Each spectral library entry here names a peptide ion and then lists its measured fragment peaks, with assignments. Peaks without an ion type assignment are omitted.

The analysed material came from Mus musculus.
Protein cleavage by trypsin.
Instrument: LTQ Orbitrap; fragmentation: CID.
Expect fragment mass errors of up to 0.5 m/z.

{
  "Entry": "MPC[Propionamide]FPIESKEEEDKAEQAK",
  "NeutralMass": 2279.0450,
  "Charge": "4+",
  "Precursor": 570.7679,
  "ms2": [
  {"mz": 395.40, "intensity": 140, "ion": "y7^2+"},
  {"mz": 464.84, "intensity": 209, "ion": "y12^3+"},
  {"mz": 546.31, "intensity": 58, "ion": "y5"},
  {"mz": 550.27, "intensity": 29, "ion": "b4"},
  {"mz": 685.04, "intensity": 196, "ion": "y17^3+"},
  {"mz": 696.64, "intensity": 86, "ion": "y12^2+"},
  {"mz": 717.37, "intensity": 1000, "ion": "y18^3+"},
  {"mz": 866.23, "intensity": 129, "ion": "y15^2+"},
  {"mz": 889.54, "intensity": 43, "ion": "b7"},
  {"mz": 890.56, "intensity": 28, "ion": "b7 isotope"}
]
}
Estimated confidence: highly likely, 85%